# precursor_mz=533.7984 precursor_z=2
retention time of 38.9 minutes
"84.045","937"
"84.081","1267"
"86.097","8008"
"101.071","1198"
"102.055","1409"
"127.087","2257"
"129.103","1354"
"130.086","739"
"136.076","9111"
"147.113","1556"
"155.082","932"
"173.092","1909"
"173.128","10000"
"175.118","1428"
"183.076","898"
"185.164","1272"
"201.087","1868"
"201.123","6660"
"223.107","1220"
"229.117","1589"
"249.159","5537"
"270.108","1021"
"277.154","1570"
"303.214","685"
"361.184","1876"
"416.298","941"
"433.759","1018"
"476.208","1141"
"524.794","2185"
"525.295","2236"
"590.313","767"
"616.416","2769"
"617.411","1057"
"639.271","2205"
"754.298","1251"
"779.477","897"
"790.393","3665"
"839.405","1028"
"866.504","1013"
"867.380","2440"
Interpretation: EASYSLIRK
Confidence in the match: near certain
PTMs: none | Monoisotopic mass: 1065.5819 Da | Error: +0.4 ppm | Intensity explained: 64% | Backbone bonds with an ion: 6 of 8 | From protein: Heterochromatin protein 1-binding protein 3 (Hp1bp3, Q3TEA8) | Residues: 275-283 | Species: Mus musculus | Measured neutral mass: 1065.582 Da | Order taken from the database: E1-A2, S5-L6
Peaks accounted for: y1 +K (147.113); y2 +R (303.214); y3 +I (416.298); y5 +SL (616.416); y6 +Y (779.477); y7 +S (866.504); y7++ (433.759); b2 +EA (201.087); y1-H2O (129.103); y1-NH3 (130.086); b2-H2O (183.076); b3-H2O (270.108); a1 (102.055); a2 (173.092); prec-H2O++ (524.794); int(SL-CO) (173.128); int(SL) (201.123); imm E-H2O (84.045); imm K-NH3 (84.081); imm L/I (86.097); imm Y (136.076); prec-H2O++ isotope (525.295)

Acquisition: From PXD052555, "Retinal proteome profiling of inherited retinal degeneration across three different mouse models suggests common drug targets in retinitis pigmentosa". The biological material was derived from Mus musculus. Frozen retinas ground in liquid nitrogen, lysed in SDC buffer, reduced with TCEP, alkylated with chloroacetamide, digested with Lys-C and trypsin, desalted on C18; label-free DDA LC-MS/MS on Q Exactive, MaxQuant/MaxLFQ quantification. Recorded for this sample: material: retina; genotype: wild type; health: healthy; time: postnatal day 38; setting: dark rearing to postnatal day 28, then cyclic light rearing for 9 days; sex: male. The protease used was trypsin. Data were collected with HCD fragmentation on Q Exactive.